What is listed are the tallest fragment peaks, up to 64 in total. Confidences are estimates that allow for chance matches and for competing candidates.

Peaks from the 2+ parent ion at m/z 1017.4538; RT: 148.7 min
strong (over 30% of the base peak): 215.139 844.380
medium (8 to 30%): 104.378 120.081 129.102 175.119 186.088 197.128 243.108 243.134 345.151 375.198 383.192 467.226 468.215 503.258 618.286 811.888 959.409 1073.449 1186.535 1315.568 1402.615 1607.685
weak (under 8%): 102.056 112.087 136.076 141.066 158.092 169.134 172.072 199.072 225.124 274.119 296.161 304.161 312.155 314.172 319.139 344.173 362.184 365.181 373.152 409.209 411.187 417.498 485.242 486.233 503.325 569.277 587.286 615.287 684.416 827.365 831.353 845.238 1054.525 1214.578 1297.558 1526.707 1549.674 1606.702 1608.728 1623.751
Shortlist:
1) EIANGFSELNDPEDQAER (0.99)
Modifications: none
Chemical formula: C84H128N24O35
Explained intensity: 70%
Source protein: Lysine--tRNA ligase (lysS, Q7WK46)
Location: 423-440
Taxon: Bordetella bronchiseptica
Matched peaks: 175.119 (y1), 304.161 (y2), 375.198 (y3), 503.258 (y4), 618.286 (y5), 844.380 (y7), 959.409 (y8), 1073.449 (y9), 1186.535 (y10), 1315.568 (y11), 1402.615 (y12), 1549.674 (y13), 1606.702 (y14), 243.134 (b2), 314.172 (b3), 158.092 (y1-17), 486.233 (y4-17), 1297.558 (y11-18), 225.124 (b2-18), 296.161 (b3-18), 411.187 (b4-17), 467.226 (b5-18), 468.215 (b5-17), 831.353 (b8-17), 102.056 (a1), 215.139 (a2), 172.072 (internal NG), 186.088 (internal AN), 243.108 (internal ANG), 319.139 (internal NGF), 112.087 (imm R-17), 120.081 (imm F)

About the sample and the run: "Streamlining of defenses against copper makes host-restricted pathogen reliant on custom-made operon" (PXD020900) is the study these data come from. Organism: Bordetella bronchiseptica. The protease used was trypsin. Spectra were acquired on Q Exactive.